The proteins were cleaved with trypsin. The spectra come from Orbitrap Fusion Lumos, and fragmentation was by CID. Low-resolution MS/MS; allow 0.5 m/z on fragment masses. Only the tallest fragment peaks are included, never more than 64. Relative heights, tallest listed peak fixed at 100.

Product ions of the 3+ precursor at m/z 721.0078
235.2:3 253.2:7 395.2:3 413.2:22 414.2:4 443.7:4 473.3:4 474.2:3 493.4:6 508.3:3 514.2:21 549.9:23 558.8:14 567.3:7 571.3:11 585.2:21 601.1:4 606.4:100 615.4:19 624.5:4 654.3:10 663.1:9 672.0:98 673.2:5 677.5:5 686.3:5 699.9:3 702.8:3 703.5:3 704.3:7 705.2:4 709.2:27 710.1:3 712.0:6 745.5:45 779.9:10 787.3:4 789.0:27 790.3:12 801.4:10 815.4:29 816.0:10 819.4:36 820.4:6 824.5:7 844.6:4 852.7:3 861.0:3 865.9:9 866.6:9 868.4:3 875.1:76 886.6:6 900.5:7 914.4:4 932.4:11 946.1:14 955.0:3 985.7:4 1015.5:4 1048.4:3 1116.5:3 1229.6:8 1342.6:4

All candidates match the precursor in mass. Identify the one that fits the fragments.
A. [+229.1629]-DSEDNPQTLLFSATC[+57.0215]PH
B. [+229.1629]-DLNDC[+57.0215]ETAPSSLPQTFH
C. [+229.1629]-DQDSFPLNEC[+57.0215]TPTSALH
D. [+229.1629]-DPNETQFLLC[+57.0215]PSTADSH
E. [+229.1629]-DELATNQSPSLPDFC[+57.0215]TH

A = [+229.1629]-DSEDNPQTLLFSATC[+57.0215]PH.

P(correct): 99%
Peak labels: {"235.2": "y2-H2O", "253.2": "y2", "395.2": "y3-H2O", "413.2": "y3", "514.2": "y4", "549.9": "b8-H2O 2+", "558.8": "b8 2+", "567.3": "y5-H2O", "585.2": "y5", "606.4": "b9-H2O 2+", "615.4": "b9 2+", "654.3": "y6-H2O", "663.1": "b10-H2O 2+", "672.0": "b10 2+", "686.3": "y12 2+", "745.5": "b11 2+", "779.9": "b12-H2O 2+", "789.0": "b12 2+", "790.3": "b5", "815.4": "b13-H2O 2+", "819.4": "y7", "820.4": "y7 isotope", "824.5": "b13 2+", "875.1": "b14 2+", "914.4": "y8-H2O", "932.4": "y8", "946.1": "b15-H2O 2+", "955.0": "b15 2+", "1015.5": "b7", "1116.5": "b8", "1229.6": "b9", "1342.6": "b10"}